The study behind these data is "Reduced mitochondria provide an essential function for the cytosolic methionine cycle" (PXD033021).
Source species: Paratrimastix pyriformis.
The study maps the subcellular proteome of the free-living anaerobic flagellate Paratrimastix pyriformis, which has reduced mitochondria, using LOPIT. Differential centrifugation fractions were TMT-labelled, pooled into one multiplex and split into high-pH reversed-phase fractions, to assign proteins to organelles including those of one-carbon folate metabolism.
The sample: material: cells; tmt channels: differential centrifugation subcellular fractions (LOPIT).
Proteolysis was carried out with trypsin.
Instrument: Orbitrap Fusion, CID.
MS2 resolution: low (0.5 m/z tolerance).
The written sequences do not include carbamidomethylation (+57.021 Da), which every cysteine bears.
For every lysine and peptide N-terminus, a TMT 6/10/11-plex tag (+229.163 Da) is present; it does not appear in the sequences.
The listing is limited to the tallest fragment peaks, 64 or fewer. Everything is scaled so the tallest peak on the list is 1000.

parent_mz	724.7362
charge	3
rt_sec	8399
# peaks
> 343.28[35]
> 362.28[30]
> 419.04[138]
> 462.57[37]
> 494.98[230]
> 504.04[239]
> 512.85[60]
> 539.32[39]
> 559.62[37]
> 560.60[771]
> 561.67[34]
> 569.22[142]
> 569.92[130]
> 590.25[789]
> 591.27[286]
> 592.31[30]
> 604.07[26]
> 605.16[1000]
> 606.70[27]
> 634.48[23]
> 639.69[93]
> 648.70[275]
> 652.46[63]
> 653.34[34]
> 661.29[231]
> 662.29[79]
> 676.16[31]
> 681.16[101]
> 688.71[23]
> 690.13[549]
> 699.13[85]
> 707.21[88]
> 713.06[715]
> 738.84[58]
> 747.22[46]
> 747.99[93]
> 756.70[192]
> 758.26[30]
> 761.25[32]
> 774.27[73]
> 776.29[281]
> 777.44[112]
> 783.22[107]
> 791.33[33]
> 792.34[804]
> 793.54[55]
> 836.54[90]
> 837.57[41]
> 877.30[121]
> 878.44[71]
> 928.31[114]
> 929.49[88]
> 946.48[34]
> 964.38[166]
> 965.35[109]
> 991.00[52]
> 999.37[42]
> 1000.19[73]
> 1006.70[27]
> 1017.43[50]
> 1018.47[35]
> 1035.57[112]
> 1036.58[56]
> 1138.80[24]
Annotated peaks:
y5: 590.25
y6: 661.29
y7: 776.29
y8: 877.30
y9: 964.38
y10: 1035.57
b1: 343.28
b3: 539.32
b4: 652.46
b6: 836.54
b9++: 569.22
b10++: 605.16
b11++: 648.70
b12++: 699.13
b13++: 756.70
b14++: 792.34
y7-H2O: 758.26
y10-H2O: 1017.43
b4-H2O: 634.48
b8-H2O: 1006.70
b9-H2O++: 560.60
b12-H2O++: 690.13
b14-H2O++: 783.22
y5 13C: 591.27
b4 13C: 653.34
y6 13C: 662.29
y7 13C: 777.44
b6 13C: 837.57
y8 13C: 878.44
y9 13C: 965.35
y10-H2O 13C: 1018.47
y10 13C: 1036.58
Best candidate: LPVIAISTLASTDAPCSAR
Confidence: 0.99
Modified residues: only the fixed ones
Formula: C91[13C]4H163N24[15N]O30S
Calculated monoisotopic mass: 2171.1823 Da
Bonds covered: 10 of 18
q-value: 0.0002
From protein: Glycerol dehydrogenase (PAPYR_6299, A0ABQ8UFL2)
Protein positions: 116-134
Protein's organism: Paratrimastix pyriformis
Neutral mass: 2171.187 Da